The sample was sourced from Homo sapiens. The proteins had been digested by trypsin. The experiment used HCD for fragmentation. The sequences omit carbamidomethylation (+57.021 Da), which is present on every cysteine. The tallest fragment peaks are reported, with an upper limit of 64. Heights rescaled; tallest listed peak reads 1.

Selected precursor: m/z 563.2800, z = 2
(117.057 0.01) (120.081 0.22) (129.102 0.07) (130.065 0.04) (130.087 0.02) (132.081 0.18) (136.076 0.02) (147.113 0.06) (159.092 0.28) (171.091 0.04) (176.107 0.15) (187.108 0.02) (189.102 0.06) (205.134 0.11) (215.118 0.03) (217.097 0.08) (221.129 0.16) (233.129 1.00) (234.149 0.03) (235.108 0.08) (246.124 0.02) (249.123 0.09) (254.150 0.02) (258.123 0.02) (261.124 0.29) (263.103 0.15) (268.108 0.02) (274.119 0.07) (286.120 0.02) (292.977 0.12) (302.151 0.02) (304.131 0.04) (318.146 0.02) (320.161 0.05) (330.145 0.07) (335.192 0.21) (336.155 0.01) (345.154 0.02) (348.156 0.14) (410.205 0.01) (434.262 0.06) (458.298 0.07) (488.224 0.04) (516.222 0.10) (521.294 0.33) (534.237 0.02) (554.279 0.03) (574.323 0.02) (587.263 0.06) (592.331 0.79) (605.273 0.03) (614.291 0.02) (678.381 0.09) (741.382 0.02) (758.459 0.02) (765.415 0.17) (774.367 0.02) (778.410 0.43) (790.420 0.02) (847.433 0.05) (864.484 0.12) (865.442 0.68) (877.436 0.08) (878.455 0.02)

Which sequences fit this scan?
(+42.01)-AFSWASVTSK [confident, 99%]

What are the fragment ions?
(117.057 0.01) [unknown] (120.081 0.22) [F immonium] (129.102 0.07) [y1-H2O] (130.065 0.04) [unknown] (130.087 0.02) [y1-NH3] (132.081 0.18) [unknown] (136.076 0.02) [unknown] (147.113 0.06) [y1] (159.092 0.28) [W immonium] (171.091 0.04) [unknown] (176.107 0.15) [unknown] (187.108 0.02) [SV internal] (189.102 0.06) [unknown] (205.134 0.11) [unknown] (215.118 0.03) [unknown] (217.097 0.08) [FS-H2O internal] (221.129 0.16) [unknown] (233.129 1.00) [a2] (234.149 0.03) [unknown] (235.108 0.08) [FS internal] (246.124 0.02) [SW-CO internal] (249.123 0.09) [unknown] (254.150 0.02) [unknown] (258.123 0.02) [WA internal] (261.124 0.29) [b2] (263.103 0.15) [unknown] (268.108 0.02) [unknown] (274.119 0.07) [SW internal] (286.120 0.02) [unknown] (292.977 0.12) [unknown] (302.151 0.02) [unknown] (304.131 0.04) [unknown] (318.146 0.02) [unknown] (320.161 0.05) [a3] (330.145 0.07) [b3-H2O] (335.192 0.21) [y3] (336.155 0.01) [unknown] (345.154 0.02) [SWA internal] (348.156 0.14) [b3] (410.205 0.01) [unknown] (434.262 0.06) [y4] (458.298 0.07) [unknown] (488.224 0.04) [unknown] (516.222 0.10) [b4-H2O] (521.294 0.33) [y5] (534.237 0.02) [b4] (554.279 0.03) [precursor-H2O^2] (574.323 0.02) [y6-H2O] (587.263 0.06) [b5-H2O] (592.331 0.79) [y6] (605.273 0.03) [b5] (614.291 0.02) [unknown] (678.381 0.09) [unknown] (741.382 0.02) [unknown] (758.459 0.02) [unknown] (765.415 0.17) [unknown] (774.367 0.02) [unknown] (778.410 0.43) [y7] (790.420 0.02) [unknown] (847.433 0.05) [y8-H2O] (864.484 0.12) [unknown] (865.442 0.68) [y8] (877.436 0.08) [unknown] (878.455 0.02) [unknown]

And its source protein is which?
Ras GTPase-activating protein-binding protein 2 (G3BP2, Q9UN86), residues 243 to 252.

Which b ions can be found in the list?
b2, b3, b4 and b5.

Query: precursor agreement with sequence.
The m/z calculates to 563.2824, so the error is -4.2 ppm.

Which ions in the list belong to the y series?
y1, y3, y4, y5, y6, y7 and y8.